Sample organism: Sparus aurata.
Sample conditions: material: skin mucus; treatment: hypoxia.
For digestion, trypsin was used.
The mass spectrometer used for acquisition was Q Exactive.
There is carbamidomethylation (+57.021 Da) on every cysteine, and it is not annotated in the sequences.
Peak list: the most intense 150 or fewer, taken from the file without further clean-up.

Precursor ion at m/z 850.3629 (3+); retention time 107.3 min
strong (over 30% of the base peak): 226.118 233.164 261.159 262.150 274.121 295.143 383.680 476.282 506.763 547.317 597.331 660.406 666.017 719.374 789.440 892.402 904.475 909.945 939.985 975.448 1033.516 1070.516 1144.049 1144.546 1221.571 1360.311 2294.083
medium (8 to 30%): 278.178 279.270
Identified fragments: 262.150 (y2 +SR); 476.282 (y4 +TL); 547.317 (y5 +A); 660.406 (y6 +L); 789.440 (y7 +E); 904.475 (y8 +D); 1033.516 (y9 +E); 1221.571 (y11 +GM); 274.121 (b2 +IC); 226.118 (int. PQ)
Likeliest peptide: ICPQGYTCCTSGMEDELATLSR (highly likely)
Error: -1.3 ppm | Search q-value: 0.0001 | Observed mass: 2548.067 Da